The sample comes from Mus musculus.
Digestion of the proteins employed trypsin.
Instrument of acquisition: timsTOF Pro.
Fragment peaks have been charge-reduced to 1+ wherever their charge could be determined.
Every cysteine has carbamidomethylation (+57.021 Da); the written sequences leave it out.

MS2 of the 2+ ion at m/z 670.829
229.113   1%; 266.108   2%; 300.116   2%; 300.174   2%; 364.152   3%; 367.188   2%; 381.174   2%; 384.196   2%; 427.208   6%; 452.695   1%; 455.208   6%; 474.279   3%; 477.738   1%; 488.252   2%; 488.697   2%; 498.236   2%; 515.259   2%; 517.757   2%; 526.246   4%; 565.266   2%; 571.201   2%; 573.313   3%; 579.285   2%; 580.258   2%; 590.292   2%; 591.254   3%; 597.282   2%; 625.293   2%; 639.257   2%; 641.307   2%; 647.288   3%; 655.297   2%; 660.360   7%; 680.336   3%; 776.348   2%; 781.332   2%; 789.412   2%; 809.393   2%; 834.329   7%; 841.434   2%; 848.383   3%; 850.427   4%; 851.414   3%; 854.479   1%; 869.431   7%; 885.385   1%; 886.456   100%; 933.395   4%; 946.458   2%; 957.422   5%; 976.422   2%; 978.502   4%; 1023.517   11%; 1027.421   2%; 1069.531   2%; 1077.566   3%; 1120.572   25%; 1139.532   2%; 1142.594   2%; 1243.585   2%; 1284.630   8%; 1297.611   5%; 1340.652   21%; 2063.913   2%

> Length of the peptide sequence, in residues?
It has 10 residues.

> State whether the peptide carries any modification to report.
Modifications to report: none.

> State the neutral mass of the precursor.
1339.643 Da [(m/z − 1.00728) × 2].

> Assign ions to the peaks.
886.456 → y6+
1120.572 → y8+
1340.652 → prec+
1023.517 → y7+
660.360 → y4+
869.431 → y6-NH3+
427.208 → a4+
455.208 → b4+
474.279 → y3+
300.174 → internal WI
789.412 → y5+

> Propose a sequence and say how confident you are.
GYPHPEWIWR
ID confidence: 99%
Other possibilities: nothing close

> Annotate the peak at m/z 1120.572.
Peak m/z 1120.572 -> y8+: the last 8 residues (PHPEWIWR), charge 1+.